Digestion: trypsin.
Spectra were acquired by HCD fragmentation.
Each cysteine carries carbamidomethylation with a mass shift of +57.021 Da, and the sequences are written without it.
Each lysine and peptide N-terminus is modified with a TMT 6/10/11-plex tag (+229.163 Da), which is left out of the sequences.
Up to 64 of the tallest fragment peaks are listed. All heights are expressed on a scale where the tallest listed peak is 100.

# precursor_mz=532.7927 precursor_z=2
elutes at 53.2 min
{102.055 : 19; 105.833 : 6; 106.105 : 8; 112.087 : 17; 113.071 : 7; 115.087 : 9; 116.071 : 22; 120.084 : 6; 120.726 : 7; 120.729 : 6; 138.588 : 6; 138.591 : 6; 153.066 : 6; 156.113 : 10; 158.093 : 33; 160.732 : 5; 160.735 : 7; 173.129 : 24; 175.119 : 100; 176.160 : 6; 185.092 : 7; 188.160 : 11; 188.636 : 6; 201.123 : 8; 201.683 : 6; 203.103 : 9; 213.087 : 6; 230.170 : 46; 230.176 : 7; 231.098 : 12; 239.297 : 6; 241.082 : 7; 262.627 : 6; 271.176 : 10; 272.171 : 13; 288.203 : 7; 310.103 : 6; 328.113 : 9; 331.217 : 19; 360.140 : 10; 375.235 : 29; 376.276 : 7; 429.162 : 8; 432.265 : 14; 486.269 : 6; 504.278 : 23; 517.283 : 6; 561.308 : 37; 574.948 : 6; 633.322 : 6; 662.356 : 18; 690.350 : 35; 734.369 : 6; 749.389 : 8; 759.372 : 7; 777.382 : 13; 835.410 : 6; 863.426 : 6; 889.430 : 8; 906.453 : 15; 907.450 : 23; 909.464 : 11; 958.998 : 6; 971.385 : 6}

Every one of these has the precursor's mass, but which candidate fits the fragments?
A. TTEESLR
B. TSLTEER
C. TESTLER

The answer is TTEESLR, option A.

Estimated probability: 99%
Peak annotations: immonium E at 102.06, immonium R-NH3 at 112.09, y1-NH3+ at 158.09, internal-SL-CO at 173.13, y1+ at 175.12, internal-SL at 201.12, internal-TE-CO at 203.10, internal-TE-H2O at 213.09, tag ion at 230.17, internal-TE at 231.10, y2-NH3+ at 271.18, y2+ at 288.20, b1+ at 331.22, internal-TEE at 360.14, y3+ at 375.24, b2+ at 432.27, y4-H2O+ at 486.27, y4+ at 504.28, b3+ at 561.31, y5+ at 633.32, a4+ at 662.36, b4+ at 690.35, y6+ at 734.37, a5+ at 749.39, b5-H2O+ at 759.37, b5+ at 777.38